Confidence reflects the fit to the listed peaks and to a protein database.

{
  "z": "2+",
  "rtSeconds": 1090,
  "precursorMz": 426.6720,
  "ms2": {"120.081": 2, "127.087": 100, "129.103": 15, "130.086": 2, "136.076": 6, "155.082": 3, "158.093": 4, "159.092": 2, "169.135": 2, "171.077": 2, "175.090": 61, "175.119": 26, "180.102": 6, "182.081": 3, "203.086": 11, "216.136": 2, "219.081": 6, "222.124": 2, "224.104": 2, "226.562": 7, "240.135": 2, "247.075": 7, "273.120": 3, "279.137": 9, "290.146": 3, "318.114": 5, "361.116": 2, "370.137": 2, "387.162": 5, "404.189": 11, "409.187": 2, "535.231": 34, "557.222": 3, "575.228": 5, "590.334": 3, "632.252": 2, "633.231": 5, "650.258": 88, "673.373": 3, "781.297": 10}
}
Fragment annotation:
m/z 158.093: y1-NH3
m/z 175.090: a2
m/z 175.119: y1
m/z 203.086: b2
m/z 219.081: int. MD-CO
m/z 247.075: int. MD
m/z 273.120: y2-NH3
m/z 290.146: y2
m/z 318.114: b3
m/z 361.116: int. DMN
m/z 387.162: y3-NH3
m/z 404.189: y3
m/z 535.231: y4
m/z 632.252: y5-H2O
m/z 633.231: y5-NH3
m/z 650.258: y5
m/z 781.297: y6
Rank 1: AMDMNDR - 99%
Monoisotopic mass: 851.3266 Da
Explained intensity: 61%
Bonds covered: 6 of 6
Taxon: Fervidobacterium pennivorans
Order not shown by the fragments: none

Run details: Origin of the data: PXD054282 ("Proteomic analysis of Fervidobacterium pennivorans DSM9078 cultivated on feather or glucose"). In terms of species, the sample is from Fervidobacterium pennivorans DSM 9078. Recorded for this sample: strain: DSM 9078; genome: CP003260. Proteins were subjected to digestion with trypsin. MS used: Orbitrap Exploris 480.